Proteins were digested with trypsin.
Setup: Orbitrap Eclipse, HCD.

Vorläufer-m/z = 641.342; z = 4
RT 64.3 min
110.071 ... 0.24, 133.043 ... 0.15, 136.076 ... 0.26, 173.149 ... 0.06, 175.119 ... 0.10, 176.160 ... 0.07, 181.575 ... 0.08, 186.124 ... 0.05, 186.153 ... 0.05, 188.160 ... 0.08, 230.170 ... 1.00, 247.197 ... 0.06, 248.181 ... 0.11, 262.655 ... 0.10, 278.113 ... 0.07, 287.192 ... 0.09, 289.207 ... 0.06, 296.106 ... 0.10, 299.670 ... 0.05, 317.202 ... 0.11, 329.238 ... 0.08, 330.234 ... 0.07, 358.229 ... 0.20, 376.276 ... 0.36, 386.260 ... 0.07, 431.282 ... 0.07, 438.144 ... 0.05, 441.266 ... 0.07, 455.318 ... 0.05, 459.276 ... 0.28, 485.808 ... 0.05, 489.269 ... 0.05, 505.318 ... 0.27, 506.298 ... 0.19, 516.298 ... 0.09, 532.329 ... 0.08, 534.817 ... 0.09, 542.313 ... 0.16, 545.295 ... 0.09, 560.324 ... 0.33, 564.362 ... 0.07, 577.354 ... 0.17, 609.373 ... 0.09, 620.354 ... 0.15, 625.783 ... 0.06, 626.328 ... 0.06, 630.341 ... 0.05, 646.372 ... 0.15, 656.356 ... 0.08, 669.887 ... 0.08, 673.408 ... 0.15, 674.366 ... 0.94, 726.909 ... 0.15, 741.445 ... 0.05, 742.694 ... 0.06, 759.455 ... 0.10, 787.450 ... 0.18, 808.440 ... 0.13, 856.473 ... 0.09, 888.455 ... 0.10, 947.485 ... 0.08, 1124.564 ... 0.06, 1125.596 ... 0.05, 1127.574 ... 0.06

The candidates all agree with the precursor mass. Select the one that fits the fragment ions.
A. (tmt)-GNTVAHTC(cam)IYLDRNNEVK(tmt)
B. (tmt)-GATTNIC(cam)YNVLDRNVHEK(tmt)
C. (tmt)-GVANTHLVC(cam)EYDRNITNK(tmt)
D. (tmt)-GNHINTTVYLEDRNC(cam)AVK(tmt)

B. Totals of matched b and y ions: 2 for A, 16 for B, 3 for C and 2 for D.

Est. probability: 0.99
Assigned peaks: 376.276 is y(1); 505.318 is y(2); 741.445 is y(4); 506.298 is y(6)++; 620.354 is y(8)++; 669.887 is y(9)++; 726.909 is y(10)++; 808.440 is y(11)++; 888.455 is y(12)++; 287.192 is b(1); 358.229 is b(2); 459.276 is b(3); 560.324 is b(4); 674.366 is b(5); 787.450 is b(6); 947.485 is b(7); 441.266 is b(3)-H2O; 542.313 is b(4)-H2O; 656.356 is b(5)-H2O; 330.234 is a(2); 431.282 is a(3); 532.329 is a(4); 646.372 is a(5); 759.455 is a(6); 278.113 is int. YN; 438.144 is int. C(cam)YN; 110.071 is H immonium; 133.043 is C(cam) immonium; 136.076 is Y immonium; 230.170 is whole tag